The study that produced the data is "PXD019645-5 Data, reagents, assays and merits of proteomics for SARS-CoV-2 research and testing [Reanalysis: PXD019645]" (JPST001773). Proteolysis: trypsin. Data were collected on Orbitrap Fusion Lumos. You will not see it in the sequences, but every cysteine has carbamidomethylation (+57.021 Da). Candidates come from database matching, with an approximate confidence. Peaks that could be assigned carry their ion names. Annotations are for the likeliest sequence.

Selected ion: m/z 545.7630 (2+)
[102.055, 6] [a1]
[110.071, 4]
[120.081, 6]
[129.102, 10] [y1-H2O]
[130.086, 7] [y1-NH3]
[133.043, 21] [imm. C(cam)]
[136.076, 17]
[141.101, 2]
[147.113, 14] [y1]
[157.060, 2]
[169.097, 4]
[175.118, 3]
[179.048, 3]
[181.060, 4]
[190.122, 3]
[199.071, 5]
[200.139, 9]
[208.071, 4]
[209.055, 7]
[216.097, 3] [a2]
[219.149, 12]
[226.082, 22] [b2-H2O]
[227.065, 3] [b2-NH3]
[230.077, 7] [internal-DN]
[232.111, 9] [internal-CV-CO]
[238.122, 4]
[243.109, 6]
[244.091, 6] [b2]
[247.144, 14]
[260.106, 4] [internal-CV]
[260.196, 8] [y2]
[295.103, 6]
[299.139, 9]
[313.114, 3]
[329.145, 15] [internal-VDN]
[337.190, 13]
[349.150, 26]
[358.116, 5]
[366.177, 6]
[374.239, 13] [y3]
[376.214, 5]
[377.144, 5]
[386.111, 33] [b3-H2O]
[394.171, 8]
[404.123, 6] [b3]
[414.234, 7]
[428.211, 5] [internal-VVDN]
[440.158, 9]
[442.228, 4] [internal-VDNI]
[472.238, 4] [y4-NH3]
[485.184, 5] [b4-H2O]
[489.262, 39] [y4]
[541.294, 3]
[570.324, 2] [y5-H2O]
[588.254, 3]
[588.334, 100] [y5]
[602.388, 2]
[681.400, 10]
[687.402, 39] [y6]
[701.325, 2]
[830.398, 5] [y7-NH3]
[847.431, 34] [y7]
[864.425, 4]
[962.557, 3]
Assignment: ENCVVDNIK
Confidence: 99%
Molecular formula: C44H75N13O17S; Calculated monoisotopic mass: 1089.5125 Da; Precursor mass error: -0.9 ppm; Matched intensity: 64%; Cleavages seen: 7 of 8; Measured neutral mass: 1089.511 Da